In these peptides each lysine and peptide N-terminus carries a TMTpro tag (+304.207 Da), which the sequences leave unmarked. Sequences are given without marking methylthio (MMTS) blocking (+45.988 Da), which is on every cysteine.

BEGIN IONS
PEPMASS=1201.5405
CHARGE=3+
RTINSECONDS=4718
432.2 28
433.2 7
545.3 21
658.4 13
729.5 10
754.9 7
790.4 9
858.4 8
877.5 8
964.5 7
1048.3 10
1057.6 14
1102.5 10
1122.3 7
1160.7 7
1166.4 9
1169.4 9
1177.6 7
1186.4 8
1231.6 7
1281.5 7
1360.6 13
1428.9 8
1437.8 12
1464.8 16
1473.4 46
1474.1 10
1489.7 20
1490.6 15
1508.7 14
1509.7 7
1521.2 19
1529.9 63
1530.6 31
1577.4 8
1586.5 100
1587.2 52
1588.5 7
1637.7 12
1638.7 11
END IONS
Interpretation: VEQESSSDDNLEDFDVEEEDEEALIEQR [0.99]
Mods: only the fixed ones
Matched intensity: 74%
Cleavages seen: 16 of 27
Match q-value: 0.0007
Protein match: Serine/threonine-protein kinase PRP4 homolog (PRP4K, Q13523)
Location: 514-541
Neutral mass: 3601.600 Da
Order taken from the database: V1-E4, S7-D8, N10-L11, D13-V16, D20-E21, E26-R28
Fragment annotation: 432.2 -> y3; 433.2 -> y3 13C; 545.3 -> y4; 658.4 -> y5; 729.5 -> y6; 754.9 -> b11 2+; 790.4 -> b4; 858.4 -> y7; 877.5 -> b5; 964.5 -> b6; 1048.3 -> y17 2+; 1057.6 -> b16 2+; 1102.5 -> y9; 1122.3 -> b17 2+; 1166.4 -> b8; 1177.6 -> b18-H2O 2+; 1186.4 -> b18 2+; 1231.6 -> y10; 1281.5 -> b9; 1360.6 -> y11; 1437.8 -> b22 2+; 1473.4 -> b23 2+; 1489.7 -> y12; 1508.7 -> b11; 1509.7 -> b11 13C; 1529.9 -> b24 2+; 1577.4 -> b25-H2O 2+; 1586.5 -> b25 2+; 1637.7 -> b12; 1638.7 -> b12 13C

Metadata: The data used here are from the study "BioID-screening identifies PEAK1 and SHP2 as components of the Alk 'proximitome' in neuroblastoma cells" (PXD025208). The sample comes from Homo sapiens. The sample: strain: neuroblastoma cell line expressing inducible ALK-BirA*; material: cells; extract: streptavidin pull-down of biotinylated proteins. Proteins were cut into peptides with trypsin. Fragmentation: CID; instrument: Orbitrap Fusion Lumos. Fragment masses are of low resolution, good to about 0.5 m/z.